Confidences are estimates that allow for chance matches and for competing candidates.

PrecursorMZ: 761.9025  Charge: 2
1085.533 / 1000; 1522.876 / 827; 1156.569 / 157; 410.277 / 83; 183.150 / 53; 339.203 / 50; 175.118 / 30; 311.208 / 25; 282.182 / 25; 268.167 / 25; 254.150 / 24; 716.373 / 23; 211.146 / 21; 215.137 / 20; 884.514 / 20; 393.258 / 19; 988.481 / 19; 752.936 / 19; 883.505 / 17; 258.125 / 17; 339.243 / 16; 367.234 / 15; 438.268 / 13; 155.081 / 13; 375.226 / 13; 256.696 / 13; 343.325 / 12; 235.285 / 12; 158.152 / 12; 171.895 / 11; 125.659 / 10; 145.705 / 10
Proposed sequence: VGPLAPNSALNNAER
Assignment confidence: good
Mods: none
Elemental formula: C64H107N21O22
Theoretical neutral mass: 1521.7900 Da
Error: +0.3 ppm
Matched intensity: 59%
Cleavages seen: 6 of 14
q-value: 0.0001
Residues the ladder does not order: V1-P3, N7-A9, L10-E14
Interpreted peaks: 155.081 (int(GP)) | 175.118 (y1) | 183.150 (int(PL-CO)) | 211.146 (int(PL)) | 254.150 (b3) | 268.167 (int(GPL)) | 282.182 (int(PLA)) | 339.203 (int(GPLA)) | 367.234 (b4) | 410.277 (a5) | 438.268 (b5) | 716.373 (y6) | 988.481 (y9) | 1085.533 (y10) | 1156.569 (y11)

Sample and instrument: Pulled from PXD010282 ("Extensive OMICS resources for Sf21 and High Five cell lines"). Species listed for the study: Spodoptera frugiperda and Trichoplusia ni. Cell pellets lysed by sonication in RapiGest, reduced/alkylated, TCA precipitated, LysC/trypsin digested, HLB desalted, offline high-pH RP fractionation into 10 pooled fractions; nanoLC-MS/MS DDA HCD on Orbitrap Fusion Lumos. Recorded for this sample: strain: High Five; material: cells; extract: tryptic peptides, high pH reversed-phase prefractionated; method: MaxQuant Andromeda peak list, HCD FTMS. Digestion of the proteins employed trypsin. Where isotope peaks gave a fragment's charge, it was converted to its singly charged m/z.